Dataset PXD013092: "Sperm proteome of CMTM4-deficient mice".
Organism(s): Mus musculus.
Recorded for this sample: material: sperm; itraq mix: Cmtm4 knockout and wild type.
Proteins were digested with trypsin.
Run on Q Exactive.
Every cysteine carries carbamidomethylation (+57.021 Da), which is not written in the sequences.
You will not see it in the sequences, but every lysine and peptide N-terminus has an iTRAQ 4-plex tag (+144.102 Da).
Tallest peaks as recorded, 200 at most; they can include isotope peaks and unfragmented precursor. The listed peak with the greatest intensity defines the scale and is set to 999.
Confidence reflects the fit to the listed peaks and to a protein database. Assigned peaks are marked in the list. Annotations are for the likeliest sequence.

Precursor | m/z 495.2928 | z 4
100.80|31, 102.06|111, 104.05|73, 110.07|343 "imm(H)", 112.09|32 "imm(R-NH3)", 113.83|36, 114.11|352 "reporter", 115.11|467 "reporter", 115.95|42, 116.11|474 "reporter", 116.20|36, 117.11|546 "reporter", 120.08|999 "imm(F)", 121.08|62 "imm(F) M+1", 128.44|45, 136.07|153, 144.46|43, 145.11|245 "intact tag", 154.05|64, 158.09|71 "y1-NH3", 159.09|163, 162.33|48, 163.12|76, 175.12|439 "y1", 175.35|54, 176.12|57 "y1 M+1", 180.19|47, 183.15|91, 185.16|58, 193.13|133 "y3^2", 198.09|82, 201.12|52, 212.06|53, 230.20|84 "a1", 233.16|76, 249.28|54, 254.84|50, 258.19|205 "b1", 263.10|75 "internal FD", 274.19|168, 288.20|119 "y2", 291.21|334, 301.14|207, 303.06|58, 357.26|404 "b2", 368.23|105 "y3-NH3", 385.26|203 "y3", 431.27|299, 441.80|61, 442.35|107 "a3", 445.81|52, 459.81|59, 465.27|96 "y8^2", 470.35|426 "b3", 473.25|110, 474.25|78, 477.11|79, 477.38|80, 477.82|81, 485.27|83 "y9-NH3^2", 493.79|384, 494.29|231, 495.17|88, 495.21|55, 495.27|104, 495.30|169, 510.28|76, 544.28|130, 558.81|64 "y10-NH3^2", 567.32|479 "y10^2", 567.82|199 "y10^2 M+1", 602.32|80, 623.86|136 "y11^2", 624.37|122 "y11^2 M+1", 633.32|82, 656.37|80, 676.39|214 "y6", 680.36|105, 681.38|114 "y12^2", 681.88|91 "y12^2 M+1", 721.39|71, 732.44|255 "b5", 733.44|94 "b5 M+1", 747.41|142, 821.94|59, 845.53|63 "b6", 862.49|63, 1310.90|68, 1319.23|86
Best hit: IVIFDLFGPRPGHPLR, probability 99%
Theoretical neutral mass: 1977.1434 Da; Matched intensity: 60%; Source protein: Glycerophosphodiester phosphodiesterase domain-containing protein 4 (Gdpd4, Q3TT99); Location: 403-418; Taxon: Mus musculus